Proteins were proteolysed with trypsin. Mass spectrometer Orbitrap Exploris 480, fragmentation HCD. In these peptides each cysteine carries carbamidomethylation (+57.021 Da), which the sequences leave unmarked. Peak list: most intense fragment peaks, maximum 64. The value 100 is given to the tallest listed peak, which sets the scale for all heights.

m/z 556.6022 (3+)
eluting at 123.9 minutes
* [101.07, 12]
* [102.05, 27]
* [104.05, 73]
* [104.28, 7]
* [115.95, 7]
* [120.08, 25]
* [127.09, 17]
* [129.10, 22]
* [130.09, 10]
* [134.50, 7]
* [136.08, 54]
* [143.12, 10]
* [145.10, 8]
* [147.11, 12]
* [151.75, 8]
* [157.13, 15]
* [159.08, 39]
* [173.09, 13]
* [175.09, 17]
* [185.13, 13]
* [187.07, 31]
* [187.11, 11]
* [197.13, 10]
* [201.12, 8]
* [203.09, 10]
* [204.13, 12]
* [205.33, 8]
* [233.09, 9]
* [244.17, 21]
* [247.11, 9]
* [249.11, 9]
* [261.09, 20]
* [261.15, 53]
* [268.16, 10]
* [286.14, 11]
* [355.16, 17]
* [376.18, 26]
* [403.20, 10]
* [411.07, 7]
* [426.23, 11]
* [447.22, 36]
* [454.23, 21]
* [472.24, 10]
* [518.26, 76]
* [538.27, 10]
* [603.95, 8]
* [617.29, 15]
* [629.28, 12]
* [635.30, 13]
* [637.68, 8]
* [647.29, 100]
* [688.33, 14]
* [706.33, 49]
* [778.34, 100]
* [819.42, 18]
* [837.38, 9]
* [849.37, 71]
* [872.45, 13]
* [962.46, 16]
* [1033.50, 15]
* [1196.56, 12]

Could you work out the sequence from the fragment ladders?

The precursor at m/z 556.6022 with charge 3+ has a neutral mass of 1666.785 Da.

y series (read from the C-terminus; start 19.018, water plus a proton):
y1 147.11: +128.09 = K
y2 204.13: +57.02 = G
y3 261.15: +57.02 = G
y4 376.18: +115.03 = D
y5 447.22: +71.04 = A
y6 518.26: +71.04 = A
y7 647.29: +129.03 = E
y8 778.34: +131.05 = M
y9 849.37: +71.03 = A
y10 962.46: +113.09 = L/I
y11 1033.50: +71.04 = A
y12 1196.56: +163.06 = Y
Step from the last y ion to MH+: 471.23 = residues left unassigned

b fragments, read from the N-terminus, starting with one proton (1.007):
b? 187.07: +186.06 = a gap (could be W, or A + D, or E + G, in either order)
b? 286.14: +99.07 = V
b? 472.24: +186.10 = a gap (could be S + V, in either order)
b? 635.30: +163.06 = Y
b? 706.33: +71.03 = A
b? 819.42: +113.09 = L/I

Putting the steps together: {186.06}V{186.10}YALAMEAADGGK. This is not a full sequence. Any L could be I.

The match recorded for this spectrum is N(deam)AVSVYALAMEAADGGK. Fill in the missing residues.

N(deam)A accounts for the 186.06 gap (calc. 186.064).
SV accounts for the 186.10 gap (calc. 186.100).
The peptide's calculated mass is 1666.787 Da.

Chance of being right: 99%
Fragment ions: 102.05 -> imm. E | 104.05 -> imm. M | 129.10 -> y1-H2O | 130.09 -> y1-NH3 | 136.08 -> imm. Y | 147.11 -> y1 | 157.13 -> int(AL-CO) | 159.08 -> a2 | 175.09 -> int(AM-CO) | 185.13 -> int(AL) | 187.07 -> b2 | 187.11 -> y2-NH3 | 203.09 -> int(AM) | 204.13 -> y2 | 233.09 -> int(ME-CO) | 261.09 -> int(ME) | 261.15 -> y3 | 286.14 -> b3 | 355.16 -> b4-H2O | 376.18 -> y4 | 447.22 -> y5 | 454.23 -> b5-H2O | 472.24 -> b5 | 518.26 -> y6 | 617.29 -> b6-H2O | 629.28 -> y7-H2O | 635.30 -> b6 | 647.29 -> y7 | 688.33 -> b7-H2O | 706.33 -> b7 | 778.34 -> y8 | 819.42 -> b8 | 849.37 -> y9 | 872.45 -> b9-H2O | 962.46 -> y10 | 1033.50 -> y11 | 1196.56 -> y12